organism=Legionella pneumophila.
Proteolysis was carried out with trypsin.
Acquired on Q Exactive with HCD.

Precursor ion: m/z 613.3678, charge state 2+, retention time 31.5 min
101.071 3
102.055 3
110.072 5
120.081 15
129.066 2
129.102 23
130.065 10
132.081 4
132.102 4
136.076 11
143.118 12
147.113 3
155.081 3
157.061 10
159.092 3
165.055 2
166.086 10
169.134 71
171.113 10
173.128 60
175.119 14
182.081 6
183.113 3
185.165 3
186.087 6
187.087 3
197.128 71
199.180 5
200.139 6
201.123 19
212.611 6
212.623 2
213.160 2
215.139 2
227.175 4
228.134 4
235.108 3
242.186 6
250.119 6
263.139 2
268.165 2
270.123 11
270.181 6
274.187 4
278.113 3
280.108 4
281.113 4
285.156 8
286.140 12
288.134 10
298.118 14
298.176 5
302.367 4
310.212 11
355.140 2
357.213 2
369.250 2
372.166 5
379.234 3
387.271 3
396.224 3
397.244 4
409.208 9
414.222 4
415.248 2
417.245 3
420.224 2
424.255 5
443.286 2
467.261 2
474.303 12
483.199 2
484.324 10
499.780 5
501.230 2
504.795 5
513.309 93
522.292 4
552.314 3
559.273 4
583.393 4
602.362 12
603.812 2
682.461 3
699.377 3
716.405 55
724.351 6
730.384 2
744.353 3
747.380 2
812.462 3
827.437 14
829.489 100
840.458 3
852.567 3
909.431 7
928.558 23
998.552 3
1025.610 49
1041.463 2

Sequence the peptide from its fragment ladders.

Precursor (2+) at m/z 613.3678: neutral mass 1224.721 Da.

The y series goes from the C-terminus, and its starting value is water plus a proton (19.018):
y1 175.119: +156.101 = R
y2 274.187: +99.068 = V
y3 387.271: +113.084 = L/I
y4 474.303: +87.032 = S
y5 602.362: +128.059 = Q
y6 716.405: +114.043 = N
y7 829.489: +113.084 = L/I
y8 928.558: +99.069 = V
y9 1025.610: +97.052 = P
Mass difference, last y ion to MH+: 200.12 = a gap consistent with L/I + S, or T + V

We read the b series from the N-terminus, starting from a proton (1.007):
b2 201.123: +200.116 = a gap consistent with L/I + S, or T + V
b3 298.176: +97.053 = P
b4 397.244: +99.068 = V

Partial sequence: [200.116]PVLNQSLVR. Leu and Ile weigh the same, so both are written L.

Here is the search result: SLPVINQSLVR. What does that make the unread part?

200.116 Da is SL, whose residues add up to 200.116.
Whole peptide: calculated 1224.719 Da, measured 1224.721.

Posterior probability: 0.99
Assigned peaks:
- 829.49: y7
- 513.31: y9++
- 169.13: PV-CO internal
- 197.13: PV internal
- 173.13: a2
- 716.41: y6
- 1025.61: y9
- 928.56: y8
- 201.12: b2
- 175.12: y1
- 602.36: y5
- 474.30: y4
- 310.21: LPV internal
- 200.14: IN-CO internal
- 270.18: a3
- 298.18: b3
- 424.26: PVIN internal
- 504.80: y9-NH3++
- 274.19: y2
- 397.24: b4
- 228.13: IN internal
- 812.46: y7-NH3
- 185.17: VI-CO internal
- 387.27: y3
- 101.07: imm(Q)
- 379.23: b4-H2O
- 699.38: y6-NH3
- 552.31: PVINQ internal
- 183.11: b2-H2O
- 369.25: a4
- 213.16: VI internal
- 415.25: y7++